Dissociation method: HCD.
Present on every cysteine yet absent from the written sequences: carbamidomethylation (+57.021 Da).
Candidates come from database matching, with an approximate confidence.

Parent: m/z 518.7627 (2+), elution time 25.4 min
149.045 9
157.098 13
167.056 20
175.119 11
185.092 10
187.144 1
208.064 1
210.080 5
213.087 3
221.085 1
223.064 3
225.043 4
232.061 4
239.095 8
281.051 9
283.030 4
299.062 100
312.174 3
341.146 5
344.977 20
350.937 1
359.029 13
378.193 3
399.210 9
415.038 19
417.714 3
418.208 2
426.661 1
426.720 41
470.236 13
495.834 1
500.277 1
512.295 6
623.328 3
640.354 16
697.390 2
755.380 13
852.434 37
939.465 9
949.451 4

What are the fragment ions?
175.119	y1
312.174	y2
399.210	y3
512.295	y4
640.354	y5
755.380	y6
378.193	y6^2
852.434	y7
426.720	y7^2
939.465	y8
470.236	y8^2
185.092	b2
623.328	y5-17
417.714	y7-18^2
418.208	y7-17^2
157.098	a2
213.087	int PD
341.146	int PDQ

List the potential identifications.
PSPDQISHR (secure, 99%)

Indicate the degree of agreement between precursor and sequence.
Calc. m/z 518.7622, error +1.1 ppm.

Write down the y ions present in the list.
y1, y2, y3, y4, y5, y6, y7 and y8.